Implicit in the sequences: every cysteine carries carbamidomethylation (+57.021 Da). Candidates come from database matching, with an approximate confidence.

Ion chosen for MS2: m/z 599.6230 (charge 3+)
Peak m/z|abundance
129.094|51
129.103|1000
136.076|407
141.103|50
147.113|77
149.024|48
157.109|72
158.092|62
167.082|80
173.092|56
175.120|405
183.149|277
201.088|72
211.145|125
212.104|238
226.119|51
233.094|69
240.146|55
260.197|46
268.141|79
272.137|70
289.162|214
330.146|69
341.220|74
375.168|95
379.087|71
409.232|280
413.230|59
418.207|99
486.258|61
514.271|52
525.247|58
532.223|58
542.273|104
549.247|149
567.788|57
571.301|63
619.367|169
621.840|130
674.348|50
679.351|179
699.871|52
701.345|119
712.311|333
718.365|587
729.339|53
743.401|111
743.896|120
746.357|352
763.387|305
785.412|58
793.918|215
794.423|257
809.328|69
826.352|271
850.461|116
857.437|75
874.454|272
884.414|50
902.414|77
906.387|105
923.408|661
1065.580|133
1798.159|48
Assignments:
136.076  immonium Y
157.109  y1-H2O
158.092  y1-NH3
175.120  y1
212.104  internal-PN
268.141  b2-NH3
272.137  y2-NH3
289.162  y2
375.168  internal-PNY
413.230  b3
418.207  y3
486.258  b8 2+
525.247  b4-NH3
532.223  y4-NH3
542.273  b4
549.247  y4
712.311  y5
718.365  a6
729.339  b6-NH3
746.357  b6
809.328  y6-NH3
826.352  y6
857.437  b7-NH3
874.454  b7
906.387  y7-NH3
923.408  y7
Call: RQQEGFKPNYMENR
Assignment confidence: 99%
Modified residues: none; Calculated mass: 1795.8424 Da; Explained intensity: 50%; Bond coverage: 10 of 13; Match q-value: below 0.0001

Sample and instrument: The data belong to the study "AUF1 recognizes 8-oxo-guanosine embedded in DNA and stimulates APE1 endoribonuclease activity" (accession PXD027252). Species of origin: Homo sapiens. Cleavage enzyme: trypsin. Peptides were fragmented with HCD and the spectra were recorded on Q Exactive.